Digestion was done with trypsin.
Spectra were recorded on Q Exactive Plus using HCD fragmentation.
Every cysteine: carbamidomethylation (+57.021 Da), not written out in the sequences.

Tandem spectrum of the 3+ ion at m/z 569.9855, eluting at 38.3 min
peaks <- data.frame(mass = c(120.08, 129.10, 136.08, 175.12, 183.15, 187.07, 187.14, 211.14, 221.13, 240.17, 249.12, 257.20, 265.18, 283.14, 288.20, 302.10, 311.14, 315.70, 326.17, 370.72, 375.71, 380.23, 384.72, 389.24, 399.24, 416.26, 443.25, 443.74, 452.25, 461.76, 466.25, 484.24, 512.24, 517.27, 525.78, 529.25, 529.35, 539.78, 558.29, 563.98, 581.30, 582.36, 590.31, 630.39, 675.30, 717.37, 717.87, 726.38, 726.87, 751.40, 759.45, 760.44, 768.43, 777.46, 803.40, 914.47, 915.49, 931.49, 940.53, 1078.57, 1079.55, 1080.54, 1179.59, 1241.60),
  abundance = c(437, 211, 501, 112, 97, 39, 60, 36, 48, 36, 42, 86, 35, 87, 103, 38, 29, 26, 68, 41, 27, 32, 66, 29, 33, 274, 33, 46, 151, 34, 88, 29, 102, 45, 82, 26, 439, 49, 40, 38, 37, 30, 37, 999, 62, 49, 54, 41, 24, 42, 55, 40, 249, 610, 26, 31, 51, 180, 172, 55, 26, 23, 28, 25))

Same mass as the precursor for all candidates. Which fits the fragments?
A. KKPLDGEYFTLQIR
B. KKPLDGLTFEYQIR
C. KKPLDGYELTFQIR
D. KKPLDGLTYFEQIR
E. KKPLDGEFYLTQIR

A; KKPLDGEYFTLQIR. Match counts for b and y ions: 22 for A, 8 for B, 12 for C, 8 for D and 16 for E.

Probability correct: 0.99
Ions assigned: 630.39 [y5], 777.46 [y6], 136.08 [immonium Y], 529.35 [y4], 120.08 [immonium F], 416.26 [y3], 768.43 [b7], 129.10 [b2^2], 931.49 [b8], 940.53 [y7], 175.12 [y1], 288.20 [y2], 512.24 [int PLDGE], 183.15 [int PL-28], 466.25 [b8^2], 283.14 [int YF-28], 257.20 [b2], 326.17 [int PLD], 384.72 [b7^2], 675.30 [int PLDGEY], 759.45 [y6-18], 1078.57 [b9], 717.87 [y12-17^2], 717.37 [y12-18^2], 539.78 [b9^2], 221.13 [int FT-28], 249.12 [int FT], 751.40 [b7-17], 726.38 [y12^2], 760.44 [y6-17], 187.07 [int GE], 302.10 [int DGE], 563.98 [prec-18^3], 581.30 [b10-18^2], 590.31 [b10^2], 240.17 [b2-17], 211.14 [int PL], 265.18 [y4^2], 461.76 [y7-18^2], 399.24 [y3-17], 380.23 [y6-18^2], 914.47 [b8-17], 582.36 [b5], 311.14 [int YF], 389.24 [y6^2], 1179.59 [b10], 375.71 [b7-18^2], 315.70 [y5^2]